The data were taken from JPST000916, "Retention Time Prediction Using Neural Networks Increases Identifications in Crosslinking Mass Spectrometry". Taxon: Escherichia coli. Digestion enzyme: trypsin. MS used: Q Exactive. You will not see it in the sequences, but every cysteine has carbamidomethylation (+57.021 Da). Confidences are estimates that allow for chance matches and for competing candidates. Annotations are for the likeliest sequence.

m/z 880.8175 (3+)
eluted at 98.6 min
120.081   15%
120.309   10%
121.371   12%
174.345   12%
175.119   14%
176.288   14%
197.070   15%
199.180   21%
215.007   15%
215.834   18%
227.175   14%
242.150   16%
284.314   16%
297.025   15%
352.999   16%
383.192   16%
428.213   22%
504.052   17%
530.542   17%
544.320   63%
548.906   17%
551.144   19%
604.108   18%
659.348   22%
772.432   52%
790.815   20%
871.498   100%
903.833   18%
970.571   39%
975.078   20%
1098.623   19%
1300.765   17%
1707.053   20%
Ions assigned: 120.081 (imm(F)), 175.119 (y(1)), 199.180 (a(2)), 227.175 (b(2)), 242.150 (int(IQ)), 544.320 (y(5)), 659.348 (y(6)), 772.432 (y(7)), 871.498 (y(8)), 970.571 (y(9)), 1098.623 (y(10))
Matches:
- LLADAGIQLTFADVNQVVLDALNAR - high, 90%
Calculated mass: 2639.4283 Da
Error: +0.9 ppm
Cleavages seen: 8 of 24
Source protein: Mannitol-1-phosphate 5-dehydrogenase (mtlD, Q8XDG9)
Protein's organism: Escherichia coli